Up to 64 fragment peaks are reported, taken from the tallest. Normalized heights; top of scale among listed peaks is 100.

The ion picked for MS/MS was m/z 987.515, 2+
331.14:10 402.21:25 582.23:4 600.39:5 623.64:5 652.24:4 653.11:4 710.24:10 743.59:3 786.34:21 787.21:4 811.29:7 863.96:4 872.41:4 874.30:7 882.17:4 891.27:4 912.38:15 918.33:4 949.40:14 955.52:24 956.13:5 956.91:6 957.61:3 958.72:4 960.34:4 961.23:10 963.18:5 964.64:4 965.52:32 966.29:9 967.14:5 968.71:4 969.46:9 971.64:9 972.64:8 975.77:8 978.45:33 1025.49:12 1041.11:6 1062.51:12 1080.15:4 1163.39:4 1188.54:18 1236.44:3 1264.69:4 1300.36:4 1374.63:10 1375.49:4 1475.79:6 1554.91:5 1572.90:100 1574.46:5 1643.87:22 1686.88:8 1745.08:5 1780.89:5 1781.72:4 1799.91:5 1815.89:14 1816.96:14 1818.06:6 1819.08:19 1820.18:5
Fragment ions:
710.24	y6
811.29	y7
912.38	y8
1025.49	y9
1188.54	y10
1374.63	y12
1475.79	y13
1572.90	y14
1643.87	y15
331.14	b1
402.21	b2
600.39	b4
786.34	b6
949.40	b7
1062.51	b8
1264.69	b10
1686.88	b14
1799.91	b15
582.23	b4-H2O
978.45	p-H2O++
787.21	b6 M+1
1375.49	y12 M+1
Match: [TMT6plex]-TAPTGEYLTTGSFMIR
Conf.: firm, 99%
Molecular formula: C85[13C]4H141N20[15N]O27S; Explained intensity: 54%; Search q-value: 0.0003; From protein: Ribosome quality control complex subunit NEMF (Nemf, Q8CCP0); Position in protein: 621-636; Organism: Mus musculus

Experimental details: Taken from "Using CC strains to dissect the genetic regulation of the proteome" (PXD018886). Taxon: Mus musculus. Recorded for this sample: material: liver; strain: Collaborative Cross inbred strains (mixed); mixed: 10 Collaborative Cross mice of both sexes plus pooled reference channel. Proteins were subjected to digestion with trypsin. Instrument: Orbitrap Fusion Lumos; fragmentation: CID. Fragment masses are of low resolution, good to about 0.5 m/z.